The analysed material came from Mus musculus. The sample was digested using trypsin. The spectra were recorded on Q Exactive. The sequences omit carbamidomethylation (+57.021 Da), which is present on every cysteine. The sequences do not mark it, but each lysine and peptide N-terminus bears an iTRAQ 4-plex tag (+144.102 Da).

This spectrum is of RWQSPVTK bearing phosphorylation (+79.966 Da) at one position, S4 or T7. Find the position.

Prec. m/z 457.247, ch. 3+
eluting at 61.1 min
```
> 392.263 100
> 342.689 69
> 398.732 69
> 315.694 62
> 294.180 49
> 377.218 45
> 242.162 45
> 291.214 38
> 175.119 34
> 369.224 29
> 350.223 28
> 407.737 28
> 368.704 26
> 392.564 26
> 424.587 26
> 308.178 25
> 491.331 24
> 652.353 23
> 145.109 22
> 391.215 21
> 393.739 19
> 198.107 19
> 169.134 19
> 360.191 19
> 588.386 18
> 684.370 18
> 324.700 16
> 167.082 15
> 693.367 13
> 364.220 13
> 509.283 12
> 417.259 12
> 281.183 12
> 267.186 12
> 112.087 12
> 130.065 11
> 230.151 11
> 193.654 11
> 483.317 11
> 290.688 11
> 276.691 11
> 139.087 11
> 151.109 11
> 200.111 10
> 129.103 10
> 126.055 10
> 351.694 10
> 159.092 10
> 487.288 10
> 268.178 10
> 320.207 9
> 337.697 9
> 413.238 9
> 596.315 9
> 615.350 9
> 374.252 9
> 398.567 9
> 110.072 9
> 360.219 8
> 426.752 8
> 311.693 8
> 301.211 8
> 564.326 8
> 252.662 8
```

On the basis of y2 at 392.263, y3 at 491.331 and y4 at 588.386, the site that fits is S4, not T7. Modified at S4: RWQS[Phospho]PVTK.

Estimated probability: 99%
Assigned peaks: 112.087 [imm. R-17]; 145.109 [cleaved tag]; 151.109 [b1^2]; 159.092 [imm. W]; 291.214 [y1]; 301.211 [b1]; 308.178 [b3^2]; 342.689 [b4-98^2]; 374.252 [y2-18]; 391.215 [b5-98^2]; 392.263 [y2]; 424.587 [p-98^3]; 487.288 [b2]; 491.331 [y3]; 588.386 [y4]; 615.350 [b3]; 684.370 [b4-98]